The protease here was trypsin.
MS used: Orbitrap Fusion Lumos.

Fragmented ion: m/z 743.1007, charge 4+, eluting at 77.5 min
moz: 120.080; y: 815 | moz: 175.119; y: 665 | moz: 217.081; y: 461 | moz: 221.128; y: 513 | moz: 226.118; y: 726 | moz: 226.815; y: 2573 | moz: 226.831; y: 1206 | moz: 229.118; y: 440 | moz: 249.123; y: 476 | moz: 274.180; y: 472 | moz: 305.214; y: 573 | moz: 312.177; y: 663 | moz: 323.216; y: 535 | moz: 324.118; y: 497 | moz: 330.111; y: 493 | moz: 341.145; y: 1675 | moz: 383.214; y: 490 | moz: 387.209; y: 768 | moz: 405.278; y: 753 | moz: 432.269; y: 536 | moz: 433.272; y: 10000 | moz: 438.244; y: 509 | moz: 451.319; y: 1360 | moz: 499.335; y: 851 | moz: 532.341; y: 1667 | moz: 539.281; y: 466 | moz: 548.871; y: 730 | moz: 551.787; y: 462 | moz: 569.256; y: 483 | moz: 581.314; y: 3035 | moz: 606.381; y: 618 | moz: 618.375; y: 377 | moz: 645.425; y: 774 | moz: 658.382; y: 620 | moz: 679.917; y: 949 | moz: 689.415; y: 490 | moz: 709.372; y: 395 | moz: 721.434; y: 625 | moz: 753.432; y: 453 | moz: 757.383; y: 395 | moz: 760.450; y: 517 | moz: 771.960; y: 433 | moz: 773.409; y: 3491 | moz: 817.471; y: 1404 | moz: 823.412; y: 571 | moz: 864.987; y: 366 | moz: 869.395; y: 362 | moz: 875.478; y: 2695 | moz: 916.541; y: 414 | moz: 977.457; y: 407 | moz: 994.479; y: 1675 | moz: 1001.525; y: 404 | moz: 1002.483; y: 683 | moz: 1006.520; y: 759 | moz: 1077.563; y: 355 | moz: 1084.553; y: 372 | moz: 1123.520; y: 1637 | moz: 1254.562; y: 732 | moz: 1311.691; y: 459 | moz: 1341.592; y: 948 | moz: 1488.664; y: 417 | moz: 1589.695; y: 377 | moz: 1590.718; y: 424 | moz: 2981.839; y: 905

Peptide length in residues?
The peptide is 23 residues long.

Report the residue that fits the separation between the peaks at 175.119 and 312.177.
The match is histidine (H): gap 137.058, residue mass 137.059.

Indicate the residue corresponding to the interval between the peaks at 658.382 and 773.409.
Difference 115.027, in line with aspartate (D) (residue mass 115.027).

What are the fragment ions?
Imm-F at 120.080 | y(1) at 175.119 | internal DT at 217.081 | internal FT-CO at 221.128 | internal PQ at 226.118 | internal DI at 229.118 | internal FT at 249.123 | whole tag at 305.214 | y(2) at 312.177 | internal PQD at 341.145 | y(3) at 383.214 | a(1) at 405.278 | b(1) at 433.272 | internal PQDID at 569.256 | y(5) at 581.314 | b(3) at 658.382 | y(6) at 709.372 | b(4) at 773.409 | y(7) at 823.412 | y(9)-NH3 at 977.457 | y(9) at 994.479 | b(6) at 1001.525 | b(7)-H2O at 1084.553 | y(10) at 1123.520 | y(11) at 1254.562 | y(12) at 1341.592 | y(13) at 1488.664 | y(14) at 1589.695

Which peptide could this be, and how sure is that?
- [+304.2071]-QPQDIDTMFTFSMEGNNQPTAHR (firm, 99%)
Likely also present: [+304.2071]-QVIDDMATDATM[+15.9949]FDVNK[+304.2071]K[+304.2071], charge 4, m/z 743.40; its peaks: y(1) at 451.319 | b(2) at 532.341 | b(3) at 645.425 | b(4) at 760.450 | b(5) at 875.478 | b(6) at 1006.520